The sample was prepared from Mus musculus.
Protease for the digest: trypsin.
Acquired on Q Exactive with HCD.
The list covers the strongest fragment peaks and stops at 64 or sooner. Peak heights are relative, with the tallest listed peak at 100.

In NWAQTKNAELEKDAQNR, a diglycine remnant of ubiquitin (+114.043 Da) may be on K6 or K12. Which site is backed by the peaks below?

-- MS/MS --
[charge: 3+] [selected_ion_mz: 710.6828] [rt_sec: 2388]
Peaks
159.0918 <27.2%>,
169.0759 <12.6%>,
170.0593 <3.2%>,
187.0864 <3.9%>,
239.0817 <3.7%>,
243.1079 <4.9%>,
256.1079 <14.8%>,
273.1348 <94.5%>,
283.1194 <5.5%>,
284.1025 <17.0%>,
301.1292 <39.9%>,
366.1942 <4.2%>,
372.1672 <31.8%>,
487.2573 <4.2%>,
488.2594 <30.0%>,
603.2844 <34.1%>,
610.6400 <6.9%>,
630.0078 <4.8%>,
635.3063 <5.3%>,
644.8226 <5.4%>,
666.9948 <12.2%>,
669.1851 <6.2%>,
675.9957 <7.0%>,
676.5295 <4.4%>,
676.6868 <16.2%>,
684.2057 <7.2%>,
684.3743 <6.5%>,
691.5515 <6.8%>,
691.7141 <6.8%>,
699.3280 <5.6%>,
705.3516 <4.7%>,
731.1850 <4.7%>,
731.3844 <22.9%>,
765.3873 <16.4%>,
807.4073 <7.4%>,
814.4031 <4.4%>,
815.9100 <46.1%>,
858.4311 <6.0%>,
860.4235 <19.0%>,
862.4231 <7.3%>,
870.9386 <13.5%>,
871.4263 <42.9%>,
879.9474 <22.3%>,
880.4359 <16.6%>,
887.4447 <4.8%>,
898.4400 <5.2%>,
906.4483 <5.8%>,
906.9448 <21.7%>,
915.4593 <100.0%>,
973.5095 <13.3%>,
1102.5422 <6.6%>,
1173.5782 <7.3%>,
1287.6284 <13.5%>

The location is K6: NWAQTK[GG]NAELEKDAQNR. Evidence: y6 at 731.3844, y7 at 860.4235 and y8 at 973.5095. Fits K6. Does not fit K12.

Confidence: confident
Fragment matches: 159.0918 immonium W, 243.1079 QN internal, 273.1348 a2, 283.1194 b2-H2O, 284.1025 b2-NH3, 301.1292 b2, 366.1942 y6^2+, 372.1672 b3, 487.2573 y8^2+, 488.2594 y4, 603.2844 y5, 610.6400 y15^3+, 635.3063 y11-H2O^2+, 731.3844 y6, 765.3873 y12^2+, 807.4073 y13-NH3^2+, 815.9100 y13^2+, 860.4235 y7, 870.9386 y14-H2O^2+, 871.4263 y14-NH3^2+, 879.9474 y14^2+, 906.4483 y15-H2O^2+, 906.9448 y15-NH3^2+, 915.4593 y15^2+, 973.5095 y8, 1102.5422 y9, 1173.5782 y10, 1287.6284 y11